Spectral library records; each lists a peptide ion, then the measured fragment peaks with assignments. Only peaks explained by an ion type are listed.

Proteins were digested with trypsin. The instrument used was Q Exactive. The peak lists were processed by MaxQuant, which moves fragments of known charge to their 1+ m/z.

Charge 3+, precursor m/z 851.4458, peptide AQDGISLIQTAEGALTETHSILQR
101.071 16 imm Q
110.071 28 imm H
175.119 38 y1
183.076 68 b2-NH3
200.103 100 b2
242.149 31 int GAL
258.144 24 int GIS
286.141 25 int DGI
315.129 55 b3
355.124 25 b4-NH3
372.152 21 b4
416.261 20 y3
529.340 12 y4
616.370 32 y5
753.431 24 y6
813.922 23 y15++
854.477 30 y7
869.435 35 y16-NH3++
1084.576 60 y9
1197.658 42 y10
1268.680 13 y11
1325.697 24 y12
1754.880 53 y16
1867.978 55 y17
Certainty: 0.99

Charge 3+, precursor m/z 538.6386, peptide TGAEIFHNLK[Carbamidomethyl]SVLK
101.071 9 int GA-CO
102.055 10 imm E
110.071 43 imm H
120.081 15 imm F
129.065 18 int GA
129.102 31 y1-H2O
130.086 27 y1-NH3
131.081 40 a2
141.065 4 b2-H2O
147.112 37 y1
159.076 100 b2
169.096 5 int SV-H2O
173.091 5 int AE-CO
187.106 4 int SV
201.086 13 int AE
212.102 9 b3-H2O
215.138 9 y4-NH3++
230.112 16 b3
258.107 16 int GAE
260.195 18 y2
285.133 14 int FH
314.168 4 int AEI
359.153 7 b4
359.262 5 y3
446.290 8 y4
489.788 7 y8-NH3++
631.414 9 y5
692.900 5 y11++
744.492 8 y6
756.931 19 y13++
841.510 5 y7-NH3
858.534 23 y7
995.593 27 y8
1142.664 28 y9
1255.741 11 y10
1366.765 12 y11-H2O
1455.821 11 y12
Certainty: 0.90

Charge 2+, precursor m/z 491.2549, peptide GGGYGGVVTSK
115.050 10 b2
129.102 18 y1-H2O
130.086 10 y1-NH3
136.075 100 imm Y
147.112 13 y1
157.097 2 int GV
172.071 10 b3
173.128 2 int VT-CO
193.096 30 int GY-CO
201.124 2 int VT
214.117 7 int GGV
216.134 3 y2-H2O
221.092 6 int GY
234.144 13 y2
313.186 3 int GGVV
335.191 25 y3
434.259 8 y4
533.329 2 y5
590.350 10 y6
647.368 57 y7
Certainty: 0.99